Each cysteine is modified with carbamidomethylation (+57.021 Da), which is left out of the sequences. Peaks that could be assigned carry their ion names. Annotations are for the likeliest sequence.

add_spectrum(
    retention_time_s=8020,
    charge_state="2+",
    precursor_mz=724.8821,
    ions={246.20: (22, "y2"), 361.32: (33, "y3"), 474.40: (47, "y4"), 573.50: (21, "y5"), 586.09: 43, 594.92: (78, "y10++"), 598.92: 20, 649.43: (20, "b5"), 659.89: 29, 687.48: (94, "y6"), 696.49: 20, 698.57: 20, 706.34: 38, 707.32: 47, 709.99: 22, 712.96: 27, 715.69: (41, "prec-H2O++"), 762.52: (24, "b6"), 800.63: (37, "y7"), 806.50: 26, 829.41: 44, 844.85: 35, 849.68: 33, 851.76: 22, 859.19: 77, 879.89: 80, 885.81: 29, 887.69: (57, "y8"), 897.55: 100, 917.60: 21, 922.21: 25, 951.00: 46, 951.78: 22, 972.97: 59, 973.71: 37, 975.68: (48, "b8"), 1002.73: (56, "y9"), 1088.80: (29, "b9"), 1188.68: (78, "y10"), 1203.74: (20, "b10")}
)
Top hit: LFWDSLNVIDAR (prob. 99%)
Modifications: none | Bonds covered: 9 of 11 | Neutral mass: 1447.750 Da

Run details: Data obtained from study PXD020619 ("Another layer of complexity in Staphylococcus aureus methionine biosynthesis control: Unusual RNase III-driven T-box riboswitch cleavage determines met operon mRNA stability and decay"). Origin (species): Staphylococcus aureus subsp. aureus str. Newman. Proteins were proteolysed with trypsin. Tandem mass spectra were obtained by CID. Low-resolution MS/MS; allow 0.5 m/z on fragment masses.